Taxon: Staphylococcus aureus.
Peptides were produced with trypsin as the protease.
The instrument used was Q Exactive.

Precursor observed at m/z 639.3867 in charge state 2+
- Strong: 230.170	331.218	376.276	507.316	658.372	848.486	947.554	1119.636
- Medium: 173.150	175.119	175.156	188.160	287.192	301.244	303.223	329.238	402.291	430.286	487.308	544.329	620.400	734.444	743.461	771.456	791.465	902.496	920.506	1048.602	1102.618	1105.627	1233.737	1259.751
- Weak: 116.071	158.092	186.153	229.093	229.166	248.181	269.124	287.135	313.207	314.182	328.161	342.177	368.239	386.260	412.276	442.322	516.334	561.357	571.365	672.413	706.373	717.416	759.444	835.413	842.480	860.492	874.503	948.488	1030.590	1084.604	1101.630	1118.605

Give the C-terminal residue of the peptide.
Lysine (K).

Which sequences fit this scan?
(tmt)-TVGGNIMK(tmt) (prob. 0.99)

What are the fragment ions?
y1+ at 376.276, y2+ at 507.316, y3+ at 620.400, y4+ at 734.444, y5+ at 791.465, y6+ at 848.486, y7+ at 947.554, b1+ at 331.218, b2+ at 430.286, b3+ at 487.308, b4+ at 544.329, b5+ at 658.372, b6+ at 771.456, b7+ at 902.496, y4-NH3+ at 717.416, b2-H2O+ at 412.276, a1+ at 303.223, a2+ at 402.291, a4+ at 516.334, a6+ at 743.461, a7+ at 874.503, int(GGN) at 229.093, int(VGGN) at 328.161, int(GGNI) at 342.177, intact tag at 230.170